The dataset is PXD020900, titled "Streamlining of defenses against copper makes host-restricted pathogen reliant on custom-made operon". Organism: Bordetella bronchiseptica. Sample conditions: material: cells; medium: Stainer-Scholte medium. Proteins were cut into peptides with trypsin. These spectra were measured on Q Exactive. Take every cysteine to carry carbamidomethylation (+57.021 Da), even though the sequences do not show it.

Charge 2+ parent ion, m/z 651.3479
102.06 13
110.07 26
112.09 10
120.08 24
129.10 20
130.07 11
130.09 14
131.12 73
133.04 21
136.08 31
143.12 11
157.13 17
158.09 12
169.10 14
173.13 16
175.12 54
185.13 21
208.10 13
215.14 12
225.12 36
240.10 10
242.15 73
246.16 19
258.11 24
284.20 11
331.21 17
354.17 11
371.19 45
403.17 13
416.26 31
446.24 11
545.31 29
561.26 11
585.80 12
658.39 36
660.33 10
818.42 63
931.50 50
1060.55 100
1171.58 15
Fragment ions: Imm-E = 102.06 | Imm-R-NH3 = 112.09 | Imm-C(cam) = 133.04 | y(1)-NH3 = 158.09 | y(1) = 175.12 | b(2)-NH3 = 225.12 | internal QE-H2O = 240.10 | b(2) = 242.15 | y(2) = 246.16 | internal QE = 258.11 | b(3)-NH3 = 354.17 | b(3) = 371.19 | internal ELC = 403.17 | y(4) = 416.26 | y(5) = 545.31 | y(10)-H2O++ = 585.80 | y(6) = 658.39 | y(7) = 818.42 | y(8) = 931.50 | y(9) = 1060.55 | y(10)-NH3 = 1171.58
Candidates, best first: {"IQELCLEAVAR": "high"}
Mods: only the fixed ones
Elemental formula: C55H96N16O18S
Precursor mass error: +0.2 ppm
Source protein: branched-chain-amino-acid transaminase (L490_3571, A0ABR4RM64)
Position in protein: 71-81
Organism: Bordetella bronchiseptica
Measured neutral mass: 1300.681 Da
Residues the ladder does not order: I1-Q2, A8-V9